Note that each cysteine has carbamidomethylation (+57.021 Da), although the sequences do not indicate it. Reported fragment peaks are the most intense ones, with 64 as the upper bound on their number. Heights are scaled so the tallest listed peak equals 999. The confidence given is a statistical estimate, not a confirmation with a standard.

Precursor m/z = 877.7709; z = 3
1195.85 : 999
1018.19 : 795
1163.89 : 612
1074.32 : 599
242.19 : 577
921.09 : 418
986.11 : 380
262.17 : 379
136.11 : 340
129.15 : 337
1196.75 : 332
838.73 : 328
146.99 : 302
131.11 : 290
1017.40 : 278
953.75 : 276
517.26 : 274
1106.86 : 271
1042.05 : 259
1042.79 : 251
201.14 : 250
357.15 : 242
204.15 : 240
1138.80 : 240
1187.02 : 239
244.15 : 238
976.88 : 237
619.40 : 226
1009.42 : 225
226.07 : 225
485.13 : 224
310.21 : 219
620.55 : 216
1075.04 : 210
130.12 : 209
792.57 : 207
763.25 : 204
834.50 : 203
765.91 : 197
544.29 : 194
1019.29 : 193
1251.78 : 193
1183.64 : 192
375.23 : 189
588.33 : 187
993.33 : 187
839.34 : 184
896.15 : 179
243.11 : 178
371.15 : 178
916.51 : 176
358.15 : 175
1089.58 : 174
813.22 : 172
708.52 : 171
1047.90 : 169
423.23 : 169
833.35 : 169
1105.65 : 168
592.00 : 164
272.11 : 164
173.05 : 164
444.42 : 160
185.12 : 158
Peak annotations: y1 +K = 146.99; y2 +D = 262.17; y3 +L = 375.23; y5 +AA = 517.26; y6 +A = 588.33; y11 2+ = 544.29; y16 2+ = 838.73; y19 2+ +EDL = 1017.40; y20 2+ +I = 1074.32; y21 2+ +E = 1138.80; y22 2+ +N = 1195.85; b2 +LQ = 242.19; b4 +NE = 485.13; b12 2+ = 708.52; y1-H2O = 129.15; y2-H2O = 244.15; b10-H2O = 1183.64
Putative peptide: LQNEIEDLM[Oxidation]VDVERSNAAAAALDK [confident, 99%]
Monoisotopic mass: 2630.2858 Da; Matched intensity: 34%; Bonds covered: 12 of 23; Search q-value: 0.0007

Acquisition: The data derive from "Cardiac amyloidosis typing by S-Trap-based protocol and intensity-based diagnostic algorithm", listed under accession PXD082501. The origin of the sample is Homo sapiens. The sample: material: endomyocardial biopsy, amyloid-rich microdissected area; clinical group: cardiac amyloidosis; extract: S-Trap tryptic digest. Peptides were produced with trypsin as the protease. Instrument used: Orbitrap Fusion. Fragmentation used: HCD. Fragment m/z values are accurate only to about 0.5.